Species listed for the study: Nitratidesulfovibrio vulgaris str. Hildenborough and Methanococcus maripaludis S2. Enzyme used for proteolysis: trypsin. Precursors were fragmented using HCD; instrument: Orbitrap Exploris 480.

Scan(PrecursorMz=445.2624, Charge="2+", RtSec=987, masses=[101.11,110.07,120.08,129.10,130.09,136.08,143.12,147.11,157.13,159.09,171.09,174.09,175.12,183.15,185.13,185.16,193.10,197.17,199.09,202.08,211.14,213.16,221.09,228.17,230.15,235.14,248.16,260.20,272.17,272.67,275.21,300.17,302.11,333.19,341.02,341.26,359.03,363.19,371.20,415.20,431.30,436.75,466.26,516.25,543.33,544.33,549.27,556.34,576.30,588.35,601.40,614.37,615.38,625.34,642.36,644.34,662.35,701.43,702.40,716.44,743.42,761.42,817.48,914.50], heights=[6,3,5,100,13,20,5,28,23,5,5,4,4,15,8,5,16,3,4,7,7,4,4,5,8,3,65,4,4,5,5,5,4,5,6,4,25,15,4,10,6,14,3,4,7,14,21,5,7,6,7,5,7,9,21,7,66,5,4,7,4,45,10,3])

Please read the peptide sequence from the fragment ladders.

Neutral mass 888.510 Da (precursor m/z 445.2624, 2+).

Here is the y series, read from the C-terminus and starting from water plus a proton (19.018):
y1 147.11: +128.09 = K
y2 248.16: +101.05 = T
y3 363.19: +115.03 = D
y4 549.27: +186.08 = W
y5 662.35: +113.08 = L/I
y6 761.42: +99.07 = V
Spacing between the final y ion and MH+: 128.10 = K

Beginning at a proton (1.007), read the b ions from the N-terminus:
b2 228.17: +227.16 = possibly K + V (order not shown)
b3 341.26: +113.09 = L/I
b5 642.36: +301.10 = possibly D + W (order not shown)
How far from the last b ion to MH+ minus water? 229.15 = possibly K + T (order not shown)

The peptide that matches is KVLWDTK, with a calculated mass of 888.507 Da. The steps do not tell L from I, so the letters chosen there are not shown by the ladders.

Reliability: 99%
Identified fragments: a1 (101.11), y1-H2O (129.10), y1-NH3 (130.09), y1 (147.11), W immonium (159.09), internal VL-CO (185.16), b2-NH3 (211.14), internal VL (213.16), b2 (228.17), y2-H2O (230.15), y2 (248.16), internal LW (300.17), internal WD (302.11), b3 (341.26), y3 (363.19), internal LWD (415.20), precursor-NH3^2 (436.75), y4 (549.27), a5 (614.37), b5-NH3 (625.34), b5 (642.36), y5-H2O (644.34), y5 (662.35), y6 (761.42)
Likely interfering peptide: AIGYNTDGIGVKK/3 at m/z 445.92, with b2 (185.13), y2 (275.21), y4 (431.30), y6 (601.40), y7 (716.44), y8 (817.48)